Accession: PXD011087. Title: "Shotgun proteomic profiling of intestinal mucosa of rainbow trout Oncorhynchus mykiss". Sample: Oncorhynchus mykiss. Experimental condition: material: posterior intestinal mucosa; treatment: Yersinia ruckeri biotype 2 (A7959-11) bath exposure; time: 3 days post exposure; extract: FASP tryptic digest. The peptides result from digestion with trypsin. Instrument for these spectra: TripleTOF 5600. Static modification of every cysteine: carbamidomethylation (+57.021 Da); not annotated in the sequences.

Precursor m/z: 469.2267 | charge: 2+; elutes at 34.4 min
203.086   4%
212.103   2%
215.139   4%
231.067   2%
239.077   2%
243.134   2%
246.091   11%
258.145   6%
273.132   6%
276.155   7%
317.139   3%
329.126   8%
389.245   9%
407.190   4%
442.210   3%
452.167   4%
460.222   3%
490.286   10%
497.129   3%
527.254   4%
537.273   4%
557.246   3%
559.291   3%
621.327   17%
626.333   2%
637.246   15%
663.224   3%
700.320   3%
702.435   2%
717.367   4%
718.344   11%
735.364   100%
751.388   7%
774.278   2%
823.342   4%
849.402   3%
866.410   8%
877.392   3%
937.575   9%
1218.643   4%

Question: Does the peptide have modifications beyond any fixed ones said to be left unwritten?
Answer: Nope.

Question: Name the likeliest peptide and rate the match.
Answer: AMNMTLEK
Probability: 0.99
Next best: -

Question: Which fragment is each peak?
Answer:
  203.086 b2
  215.139 int. TL
  243.134 int. LE
  246.091 int. MN
  258.145 y2-H2O
  276.155 y2
  460.222 precursor-H2O^2
  490.286 y4
  621.327 y5
  718.344 y6-NH3
  735.364 y6
  866.410 y7

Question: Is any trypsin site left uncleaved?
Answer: None.

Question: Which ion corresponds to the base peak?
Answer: It is y6 at m/z 735.364: the last 6 residues (NMTLEK), charge 1+.